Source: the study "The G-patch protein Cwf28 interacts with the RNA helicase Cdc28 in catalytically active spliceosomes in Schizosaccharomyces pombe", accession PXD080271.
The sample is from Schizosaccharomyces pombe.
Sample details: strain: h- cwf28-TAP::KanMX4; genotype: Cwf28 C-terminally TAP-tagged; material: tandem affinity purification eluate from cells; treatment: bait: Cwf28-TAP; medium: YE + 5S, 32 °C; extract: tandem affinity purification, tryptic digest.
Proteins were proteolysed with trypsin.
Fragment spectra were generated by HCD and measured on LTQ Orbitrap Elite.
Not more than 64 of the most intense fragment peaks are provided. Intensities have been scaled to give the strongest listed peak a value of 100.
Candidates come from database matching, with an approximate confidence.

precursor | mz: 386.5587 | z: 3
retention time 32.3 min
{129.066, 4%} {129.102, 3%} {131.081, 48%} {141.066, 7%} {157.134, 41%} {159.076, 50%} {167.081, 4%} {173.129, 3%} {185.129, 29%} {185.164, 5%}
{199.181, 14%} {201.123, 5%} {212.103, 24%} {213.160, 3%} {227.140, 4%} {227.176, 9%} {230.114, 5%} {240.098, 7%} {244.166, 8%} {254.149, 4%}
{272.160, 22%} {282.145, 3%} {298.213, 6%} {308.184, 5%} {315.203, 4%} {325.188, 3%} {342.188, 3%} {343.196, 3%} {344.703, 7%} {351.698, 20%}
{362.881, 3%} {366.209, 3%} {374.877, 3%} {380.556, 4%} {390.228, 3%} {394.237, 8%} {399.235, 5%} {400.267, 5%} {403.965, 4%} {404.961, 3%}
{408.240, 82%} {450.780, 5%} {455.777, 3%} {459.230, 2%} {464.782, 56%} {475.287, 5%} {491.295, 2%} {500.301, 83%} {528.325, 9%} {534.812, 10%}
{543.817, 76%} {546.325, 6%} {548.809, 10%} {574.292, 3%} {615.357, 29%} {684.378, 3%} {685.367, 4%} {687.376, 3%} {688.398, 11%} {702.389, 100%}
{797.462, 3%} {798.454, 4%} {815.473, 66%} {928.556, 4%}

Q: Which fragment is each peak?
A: y(2) at 244.166, y(3) at 400.267, y(4) at 528.325, y(5) at 615.357, y(5)^2 at 308.184, y(6) at 702.389, y(6)^2 at 351.698, y(7) at 815.473, y(7)^2 at 408.240, y(8) at 928.556, y(8)^2 at 464.782, y(9)^2 at 500.301, y(10)^2 at 543.817, y(10)^3 at 362.881, b(2) at 159.076, b(3) at 230.114, b(4) at 343.196, y(1)-H2O at 129.102, y(2)-NH3 at 227.140, y(6)-H2O at 684.378, y(6)-NH3 at 685.367, y(7)-H2O at 797.462, y(7)-NH3 at 798.454, y(7)-H2O^2 at 399.235, y(8)-H2O^2 at 455.777, y(9)-H2O^2 at 491.295, y(10)-H2O^2 at 534.812, b(2)-H2O at 141.066, b(3)-H2O at 212.103, b(4)-H2O at 325.188, a(2) at 131.081, a(4) at 315.203, prec-H2O^3 at 380.556, int AI-CO at 157.134, int LS-CO at 173.129, int AI at 185.129, int IL-CO at 199.181, int LS at 201.123, int IL at 227.176, int SAI-H2O at 254.149, int SAI at 272.160, int AIL at 298.213, int SSQR at 459.230

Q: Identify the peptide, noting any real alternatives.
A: ASAILSSQRPK, 99%